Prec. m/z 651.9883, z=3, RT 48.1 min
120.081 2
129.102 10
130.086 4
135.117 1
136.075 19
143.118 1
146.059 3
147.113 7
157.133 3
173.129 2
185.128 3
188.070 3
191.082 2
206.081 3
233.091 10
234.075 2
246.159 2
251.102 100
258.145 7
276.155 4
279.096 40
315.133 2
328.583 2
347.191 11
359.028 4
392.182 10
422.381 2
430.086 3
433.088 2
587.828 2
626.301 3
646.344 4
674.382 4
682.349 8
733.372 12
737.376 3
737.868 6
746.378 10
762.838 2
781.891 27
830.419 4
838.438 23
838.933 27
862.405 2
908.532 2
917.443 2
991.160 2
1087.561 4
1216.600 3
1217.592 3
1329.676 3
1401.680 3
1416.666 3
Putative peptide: DYLAQIRTMESGLEAEK
Reliability: 99%
Close rivals: none
Modifications: none; Precursor mass error: -4.2 ppm; Share of listed intensity explained: 80%; Backbone bonds with an ion: 10 of 16; Organism: Homo sapiens; Observed mass: 1952.943 Da; Order not shown by the fragments: D1-Y2, I6-M9, G12-E14
Ion assignments:
y1 +K	147.113
y2 +E	276.155
y3 +A	347.191
y6 +GLE	646.344
y7 +S	733.372
y8 +E	862.405
y12^2	682.349
y13^2 +Q	746.378
y14^2 +A	781.891
y15^2 +L	838.438
b2 +DY	279.096
b3 +L	392.182
y1-H2O	129.102
y1-NH3	130.086
y2-H2O	258.145
y13-H2O^2	737.376
y13-NH3^2	737.868
a2	251.102
LA-CO internal	157.133
LA internal	185.128
immonium Y	136.075
y15^2 iso1	838.933

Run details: The specimen is from Homo sapiens. Proteolysis was carried out with trypsin. Tandem mass spectra were obtained by HCD.